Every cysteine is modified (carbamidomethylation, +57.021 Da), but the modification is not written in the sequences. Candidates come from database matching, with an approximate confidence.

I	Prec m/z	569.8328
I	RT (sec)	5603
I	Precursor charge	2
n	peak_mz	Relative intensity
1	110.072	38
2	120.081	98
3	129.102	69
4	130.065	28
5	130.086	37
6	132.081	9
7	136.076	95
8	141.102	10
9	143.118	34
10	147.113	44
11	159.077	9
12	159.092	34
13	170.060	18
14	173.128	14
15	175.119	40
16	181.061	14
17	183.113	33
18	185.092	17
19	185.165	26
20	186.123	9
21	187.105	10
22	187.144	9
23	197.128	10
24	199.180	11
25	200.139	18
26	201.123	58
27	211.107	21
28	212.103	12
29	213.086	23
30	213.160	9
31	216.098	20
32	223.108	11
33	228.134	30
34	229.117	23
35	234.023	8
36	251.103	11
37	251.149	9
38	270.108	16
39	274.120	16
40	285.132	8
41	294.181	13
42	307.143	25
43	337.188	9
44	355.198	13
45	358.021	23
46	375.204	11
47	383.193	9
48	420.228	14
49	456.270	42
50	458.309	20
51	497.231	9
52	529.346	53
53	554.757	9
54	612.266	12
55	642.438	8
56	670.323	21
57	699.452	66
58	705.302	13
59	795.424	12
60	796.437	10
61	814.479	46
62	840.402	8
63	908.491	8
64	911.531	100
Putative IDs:
1. LNPDGLAALVR (99%)
Modified residues: none
Elemental formula: C50H87N15O15
Explained intensity: 30%
Backbone bonds with an ion: 7 of 10
Protein: Uncharacterized protein (GEV33_009154, A0A8J6HFC4)
Protein's organism: Tenebrio molitor
Neutral mass: 1137.651 Da
Labelled peaks: 175.119 = y1, 458.309 = y4, 529.346 = y5, 699.452 = y7, 814.479 = y8, 911.531 = y9, 456.270 = y9 2+, 228.134 = b2, 497.231 = b5, 211.107 = b2-NH3, 200.139 = a2, 270.108 = internal PDG, 383.193 = internal PDGL

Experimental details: The biological material was derived from Tenebrio molitor. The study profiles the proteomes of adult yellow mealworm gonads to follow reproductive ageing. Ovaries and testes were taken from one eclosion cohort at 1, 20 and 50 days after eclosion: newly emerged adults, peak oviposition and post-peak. Sample details: material: ovary; time: 1 days post-eclosion. The peptides result from digestion with trypsin. Mass spectrometer Q Exactive HF, fragmentation HCD.